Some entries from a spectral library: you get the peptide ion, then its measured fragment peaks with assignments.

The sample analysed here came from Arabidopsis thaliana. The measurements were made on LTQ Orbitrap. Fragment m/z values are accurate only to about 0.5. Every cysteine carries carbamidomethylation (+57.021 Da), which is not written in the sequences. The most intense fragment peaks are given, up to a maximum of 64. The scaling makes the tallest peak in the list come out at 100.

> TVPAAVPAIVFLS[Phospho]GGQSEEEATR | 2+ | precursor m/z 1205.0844
<pre>
422.3; 12 "b5-H2O"
458.2; 3 "y4-H2O"
476.5; 3 "y4"
477.4; 3
551.2; 5
605.4; 13 "y5"
659.3; 6
719.5; 6
722.0; 7
733.5; 4
735.6; 4
782.5; 4
821.5; 7 "y7"
875.5; 4
901.4; 7
937.9; 3
951.7; 6
986.2; 4
1021.0; 10 "y19(2+)"
1031.7; 8
1047.7; 12 "y20-H2O(2+)"
1048.5; 5
1056.4; 39 "y21-H3PO4(2+)"
1063.1; 10
1082.9; 5
1105.4; 97 "y21(2+)"
1110.6; 4
1116.4; 15
1121.5; 11
1124.0; 6
1127.6; 4
1146.4; 3
1154.7; 11 "y22(2+)"
1156.1; 100 "precursor-H3PO4(2+)"
1156.8; 12
1174.7; 9
1182.1; 12
1187.0; 15
1208.1; 40
1210.1; 3
1230.7; 19 "y11"
1248.7; 7 "b13-H3PO4"
1310.7; 8
1360.2; 8
1392.8; 5 "y13-H3PO4"
1394.1; 6
1427.2; 17
1490.3; 17
1491.9; 13 "y14-H3PO4"
1535.5; 3
1561.3; 6
1571.7; 13
1590.0; 9 "y14"
1627.9; 8
1639.5; 6
1773.0; 25 "y17-H3PO4"
1774.2; 13
1792.3; 4
1854.1; 7
1871.0; 31 "y17"
1872.2; 31
1933.9; 8 "b19"
1935.4; 7
1943.4; 5 "y19-H3PO4"
</pre>
Confidence in the match: 0.95